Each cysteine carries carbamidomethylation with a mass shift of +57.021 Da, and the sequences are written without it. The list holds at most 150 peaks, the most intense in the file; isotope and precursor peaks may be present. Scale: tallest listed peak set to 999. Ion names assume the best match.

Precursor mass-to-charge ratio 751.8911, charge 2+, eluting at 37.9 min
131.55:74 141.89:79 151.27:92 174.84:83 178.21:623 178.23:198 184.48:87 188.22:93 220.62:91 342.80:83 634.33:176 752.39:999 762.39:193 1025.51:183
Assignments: 634.33 is y5, 762.39 is y6
Candidate peptides: {"LEQQK(+114.04)QTVQMR": 0.60}
Measured neutral mass: 1501.768 Da

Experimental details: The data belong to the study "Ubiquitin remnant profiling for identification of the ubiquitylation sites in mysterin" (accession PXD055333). Sample species: Homo sapiens. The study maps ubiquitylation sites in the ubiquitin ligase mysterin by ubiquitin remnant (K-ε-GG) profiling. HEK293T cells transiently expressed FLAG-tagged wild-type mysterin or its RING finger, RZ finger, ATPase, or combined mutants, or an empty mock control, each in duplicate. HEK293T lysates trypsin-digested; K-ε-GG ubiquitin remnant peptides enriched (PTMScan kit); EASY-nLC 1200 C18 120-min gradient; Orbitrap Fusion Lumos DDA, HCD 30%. The sample: strain: HEK293T; material: cells; genotype: mysterin ATPase mutant (K2426A/K2775A) overexpression; extract: K-ε-GG ubiquitin remnant peptide enrichment. Cleaved with trypsin. Setup: Orbitrap Fusion Lumos, HCD.